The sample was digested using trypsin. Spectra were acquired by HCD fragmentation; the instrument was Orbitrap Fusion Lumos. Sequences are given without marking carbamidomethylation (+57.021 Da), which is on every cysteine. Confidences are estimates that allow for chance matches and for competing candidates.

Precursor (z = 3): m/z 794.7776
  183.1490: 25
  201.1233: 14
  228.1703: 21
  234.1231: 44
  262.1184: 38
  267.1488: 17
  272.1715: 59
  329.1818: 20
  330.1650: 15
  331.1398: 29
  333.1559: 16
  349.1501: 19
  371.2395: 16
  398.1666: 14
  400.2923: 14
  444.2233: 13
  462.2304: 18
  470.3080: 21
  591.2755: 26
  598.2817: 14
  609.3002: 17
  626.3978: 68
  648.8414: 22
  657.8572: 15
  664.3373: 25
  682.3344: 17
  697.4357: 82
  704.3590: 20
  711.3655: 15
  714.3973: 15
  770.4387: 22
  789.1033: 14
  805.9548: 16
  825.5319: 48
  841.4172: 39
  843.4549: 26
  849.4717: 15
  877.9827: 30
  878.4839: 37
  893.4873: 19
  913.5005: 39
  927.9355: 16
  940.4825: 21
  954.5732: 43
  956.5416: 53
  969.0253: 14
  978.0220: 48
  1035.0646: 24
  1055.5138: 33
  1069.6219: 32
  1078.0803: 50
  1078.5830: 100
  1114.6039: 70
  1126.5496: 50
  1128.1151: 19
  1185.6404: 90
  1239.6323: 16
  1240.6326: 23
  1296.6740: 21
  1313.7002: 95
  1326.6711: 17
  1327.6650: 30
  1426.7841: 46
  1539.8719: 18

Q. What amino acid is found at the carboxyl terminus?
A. Arginine, symbol R.

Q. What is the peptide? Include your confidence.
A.
#1 KVSIEAGSALIQACEKAGVVVPR, 99%

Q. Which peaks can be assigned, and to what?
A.
- 201.1233: int SI
- 228.1703: b2
- 272.1715: y2
- 329.1818: int EKA
- 330.1650: int SIE
- 371.2395: y3
- 470.3080: y4
- 626.3978: y6
- 648.8414: y12-NH3++
- 697.4357: y7
- 770.4387: y14++
- 789.1033: prec-NH3+++
- 805.9548: y15++
- 825.5319: y8
- 843.4549: b9
- 849.4717: y16++
- 877.9827: y17++
- 878.4839: y17++ isotope
- 913.5005: y18++
- 954.5732: y9
- 956.5416: b10
- 969.0253: y19-H2O++
- 978.0220: y19++
- 1069.6219: b11
- 1078.0803: y21++
- 1078.5830: y21++ isotope
- 1114.6039: y10
- 1185.6404: y11
- 1296.6740: y12-NH3
- 1313.7002: y12
- 1426.7841: y13
- 1539.8719: y14
Apparently also in the isolation window: NFSLADVHIEGTER, 2+, precursor 794.39. Ions: b2 262.1184, b3 349.1501, y4 462.2304, y5 591.2755, y6 704.3590, y7 841.4172, y8 940.4825, y9 1055.5138, b10 1126.5496, y11 1239.6323, y12 1326.6711